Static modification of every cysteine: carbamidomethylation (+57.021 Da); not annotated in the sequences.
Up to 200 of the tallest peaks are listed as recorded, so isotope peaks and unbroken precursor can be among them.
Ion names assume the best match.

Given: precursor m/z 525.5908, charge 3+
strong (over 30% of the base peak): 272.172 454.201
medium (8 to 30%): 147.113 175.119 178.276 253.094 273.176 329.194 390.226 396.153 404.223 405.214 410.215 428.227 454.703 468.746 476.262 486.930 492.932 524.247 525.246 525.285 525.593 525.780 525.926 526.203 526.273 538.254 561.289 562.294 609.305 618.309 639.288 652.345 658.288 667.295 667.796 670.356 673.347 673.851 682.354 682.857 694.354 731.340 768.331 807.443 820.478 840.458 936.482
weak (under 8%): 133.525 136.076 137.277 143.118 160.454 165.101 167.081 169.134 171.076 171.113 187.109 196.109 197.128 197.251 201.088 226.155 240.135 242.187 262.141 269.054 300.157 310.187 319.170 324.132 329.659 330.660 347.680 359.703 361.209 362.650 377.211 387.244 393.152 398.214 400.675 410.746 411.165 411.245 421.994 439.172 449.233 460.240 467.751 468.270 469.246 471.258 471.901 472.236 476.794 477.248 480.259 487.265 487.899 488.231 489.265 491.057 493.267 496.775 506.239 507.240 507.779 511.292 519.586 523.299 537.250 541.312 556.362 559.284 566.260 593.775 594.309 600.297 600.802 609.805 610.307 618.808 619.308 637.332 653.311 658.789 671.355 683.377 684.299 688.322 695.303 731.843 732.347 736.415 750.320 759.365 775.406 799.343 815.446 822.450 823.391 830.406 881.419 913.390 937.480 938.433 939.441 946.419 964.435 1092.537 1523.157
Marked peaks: y1 175.12, y2 272.17, y3 439.17, y5 639.29, y6 768.33, y7 881.42, y8 938.43, y9++ 538.25, y11++ 667.30, y12++ 731.34, y12+++ 487.90, b2 242.19, b5 637.33, b5++ 319.17, b6 694.35, b6++ 347.68, b7 807.44, b7++ 404.22, b8 936.48, b8++ 468.75, y4-H3PO4 428.23, y5-H3PO4 541.31, y6-H3PO4 670.36, y6-H2O 750.32, y8-H3PO4 840.46, y9-H3PO4++ 489.27, y11-H3PO4++ 618.31, y11-H2O++ 658.29, y12-H3PO4++ 682.35, precursor-H3PO4+++ 492.93, precursor-H2O+++ 519.59, precursor+++ 525.59, internal GI-CO 143.12, internal GI 171.11, internal GIE 300.16, internal EHG 324.13, internal EEH 396.15, internal KEEH 524.25, y2 iso1 273.18, b8++ iso1 469.25, y12+++ iso1 488.23, precursor-H3PO4+++ iso1 493.27, precursor+++ iso1 525.93, y11-H3PO4++ iso1 618.81, y11-H3PO4++ iso2 619.31, y11-H2O++ iso1 658.79, y11++ iso1 667.80, y6-H3PO4 iso1 671.36, y12-H3PO4++ iso1 682.86, y12++ iso1 731.84, y12++ iso2 732.35, b8 iso1 937.48, y8 iso1 939.44
ID: LKEEHGIELSS[+79.9663]PR (secure, 98%)
Mods: phosphorylation on S11 | Molecular formula: C64H108N19O25P | Monoisotopic mass: 1573.7501 Da | Matched intensity: 43% | Neutral mass: 1573.751 Da | Order not fixed by the main ion series: L9-S10

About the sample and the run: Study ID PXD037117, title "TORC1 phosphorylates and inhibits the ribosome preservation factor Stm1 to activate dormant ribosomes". Species in the dataset: Saccharomyces cerevisiae and Homo sapiens. Sample details: extract: phosphopeptides (Fe(III)-IMAC enrichment). Mass spectrometer used: Orbitrap Fusion Lumos.